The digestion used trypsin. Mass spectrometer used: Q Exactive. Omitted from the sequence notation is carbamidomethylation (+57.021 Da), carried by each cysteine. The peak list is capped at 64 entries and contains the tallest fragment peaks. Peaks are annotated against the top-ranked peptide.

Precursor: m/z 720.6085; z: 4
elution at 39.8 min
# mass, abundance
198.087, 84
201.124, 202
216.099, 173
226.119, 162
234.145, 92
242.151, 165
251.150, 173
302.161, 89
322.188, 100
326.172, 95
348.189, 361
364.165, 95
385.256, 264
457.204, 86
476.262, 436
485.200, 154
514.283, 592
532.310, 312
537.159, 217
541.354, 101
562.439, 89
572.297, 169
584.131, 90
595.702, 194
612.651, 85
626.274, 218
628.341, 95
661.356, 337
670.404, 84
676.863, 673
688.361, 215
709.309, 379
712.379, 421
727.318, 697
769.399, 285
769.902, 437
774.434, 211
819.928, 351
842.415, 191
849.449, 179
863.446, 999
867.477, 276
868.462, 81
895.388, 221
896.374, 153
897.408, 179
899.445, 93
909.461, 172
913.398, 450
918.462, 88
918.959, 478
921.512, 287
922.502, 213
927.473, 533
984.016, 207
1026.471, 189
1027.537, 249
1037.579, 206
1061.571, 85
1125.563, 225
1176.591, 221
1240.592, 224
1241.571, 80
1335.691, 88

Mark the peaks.
y3 at 385.256, y4 at 541.354, y5 at 670.404, y8 at 1027.537, y8²⁺ at 514.283, y10²⁺ at 628.341, y11²⁺ at 676.863, y12²⁺ at 712.379, y13²⁺ at 769.399, y14²⁺ at 819.928, y15²⁺ at 863.446, y16²⁺ at 927.473, y17²⁺ at 984.016, b2 at 251.150, b5 at 626.274, b6 at 727.318, b6²⁺ at 364.165, b7 at 913.398, b7²⁺ at 457.204, b8 at 1026.471, b10 at 1241.571, y9-NH3 at 1125.563, y11-NH3 at 1335.691, y16-H2O²⁺ at 918.462, y16-NH3²⁺ at 918.959, b6-H2O at 709.309, b7-H2O at 895.388, b7-NH3 at 896.374, internal TN-H2O at 198.087, internal TN at 216.099, internal IQ at 242.151, internal PID at 326.172, y13²⁺ M+1 at 769.902

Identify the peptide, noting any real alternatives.
1. HLCTNTWIQSTNAPIDVEEERPIR [near certain]

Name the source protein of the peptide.
Inositol 1,4,5-trisphosphate-gated calcium channel ITPR3 (Itpr3, P70227), residues 391 to 414.

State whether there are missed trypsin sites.
No missed cleavages.

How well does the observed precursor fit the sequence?
Expected m/z 720.6081; deviation +0.6 ppm.

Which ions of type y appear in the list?
y3, y4, y5, y8, y10, y11, y12, y13, y14, y15, y16 and y17.